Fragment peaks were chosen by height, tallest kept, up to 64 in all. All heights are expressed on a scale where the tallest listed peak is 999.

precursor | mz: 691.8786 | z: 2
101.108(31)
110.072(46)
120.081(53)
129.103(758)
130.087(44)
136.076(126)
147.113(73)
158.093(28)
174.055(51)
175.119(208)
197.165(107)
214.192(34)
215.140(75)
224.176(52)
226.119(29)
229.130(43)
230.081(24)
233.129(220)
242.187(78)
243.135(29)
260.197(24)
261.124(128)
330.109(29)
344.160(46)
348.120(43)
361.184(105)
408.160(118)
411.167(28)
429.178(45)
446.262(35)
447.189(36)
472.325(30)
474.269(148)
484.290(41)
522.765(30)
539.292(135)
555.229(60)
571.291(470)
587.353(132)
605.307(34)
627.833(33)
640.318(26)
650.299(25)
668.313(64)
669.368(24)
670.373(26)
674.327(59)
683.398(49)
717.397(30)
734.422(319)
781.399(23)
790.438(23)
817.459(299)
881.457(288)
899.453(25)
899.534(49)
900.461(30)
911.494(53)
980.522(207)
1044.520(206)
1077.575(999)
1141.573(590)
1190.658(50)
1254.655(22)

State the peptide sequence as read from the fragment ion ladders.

Converting the precursor at m/z 691.8786 (2+) to neutral mass gives 1381.743 Da.

The y ions, taken from the C-terminus, build up from water plus a proton (19.018):
y1 175.119: +156.101 = R
y? 361.184: +186.065 = a gap consistent with W, or A + D, or E + G
y? 474.269: +113.085 = L/I
y? 587.353: +113.084 = L/I
y? 734.422: +147.069 = F
y? 881.457: +147.035 = M(+15.99)
y? 1044.520: +163.063 = Y
y? 1141.573: +97.053 = P
y? 1254.655: +113.082 = L/I
Intact peptide (MH+) less the final y ion: 128.09 = K

From these steps alone: KLPYM[+15.9949]FLL<186.065>R. Mass does not tell L from I, so L stands for either.

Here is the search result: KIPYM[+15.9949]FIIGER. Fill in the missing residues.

Gap 186.065 -> GE (186.064)
Whole peptide: calculated 1381.743 Da, measured 1381.743.

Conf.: 99%
Fragment ions:
175.119	y1 +R
361.184	y3 +GE
474.269	y4 +I
587.353	y5 +I
734.422	y6 +F
881.457	y7 +M[+15.9949]
1044.520	y8 +Y
522.765	y8++
1141.573	y9 +P
571.291	y9++
1254.655	y10 +I
627.833	y10++
242.187	b2 +KI
158.093	y1-NH3
344.160	y3-NH3
717.397	y6-NH3
817.459	y7-CH4SO
980.522	y8-CH4SO
1077.575	y9-CH4SO
539.292	y9-CH4SO++
1190.658	y10-CH4SO
224.176	b2-H2O
484.290	b4-H2O
101.108	a1
214.192	a2
233.129	int PY-CO
261.124	int PY
408.160	int PYM[+15.9949]
555.229	int PYM[+15.9949]F
668.313	int PYM[+15.9949]FI
781.399	int PYM[+15.9949]FII
120.081	immonium F
136.076	immonium Y